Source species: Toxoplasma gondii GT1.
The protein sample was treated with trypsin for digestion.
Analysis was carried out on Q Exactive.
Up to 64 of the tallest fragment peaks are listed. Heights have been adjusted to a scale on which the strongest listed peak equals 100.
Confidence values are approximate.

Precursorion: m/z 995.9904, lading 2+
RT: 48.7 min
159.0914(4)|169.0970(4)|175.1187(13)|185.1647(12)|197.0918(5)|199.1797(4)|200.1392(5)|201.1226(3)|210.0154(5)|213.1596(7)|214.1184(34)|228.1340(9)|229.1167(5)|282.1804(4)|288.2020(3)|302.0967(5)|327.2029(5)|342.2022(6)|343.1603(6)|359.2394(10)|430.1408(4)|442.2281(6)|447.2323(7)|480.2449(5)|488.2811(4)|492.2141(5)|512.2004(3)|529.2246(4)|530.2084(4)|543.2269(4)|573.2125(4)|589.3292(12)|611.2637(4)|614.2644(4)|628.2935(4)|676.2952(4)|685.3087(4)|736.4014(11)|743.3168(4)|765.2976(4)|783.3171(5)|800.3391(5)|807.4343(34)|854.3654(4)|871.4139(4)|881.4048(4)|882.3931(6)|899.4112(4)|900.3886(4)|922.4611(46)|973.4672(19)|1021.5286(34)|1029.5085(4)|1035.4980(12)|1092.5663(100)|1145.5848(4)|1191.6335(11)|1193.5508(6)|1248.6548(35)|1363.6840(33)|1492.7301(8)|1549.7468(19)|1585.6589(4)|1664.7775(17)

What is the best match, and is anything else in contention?
VNLDGEDGVAVDAFTEAIR
Posterior probability: 0.99
Alternatives: none in contention

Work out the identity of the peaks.
* 175.1187 = y1
* 197.0918 = b2-NH3
* 200.1392 = int. NL-CO
* 201.1226 = int. LD-CO
* 214.1184 = b2
* 228.1340 = int. NL
* 229.1167 = int. LD
* 288.2020 = y2
* 302.0967 = int. DGE
* 327.2029 = b3
* 343.1603 = int. NLD
* 359.2394 = y3
* 442.2281 = b4
* 488.2811 = y4
* 589.3292 = y5
* 611.2637 = b6-NH3
* 628.2935 = b6
* 736.4014 = y6
* 743.3168 = b7
* 783.3171 = b8-NH3
* 800.3391 = b8
* 807.4343 = y7
* 871.4139 = a9
* 881.4048 = b9-H2O
* 899.4112 = b9
* 922.4611 = y8
* 1021.5286 = y9
* 1092.5663 = y10
* 1191.6335 = y11
* 1248.6548 = y12
* 1363.6840 = y13
* 1492.7301 = y14
* 1549.7468 = y15
* 1664.7775 = y16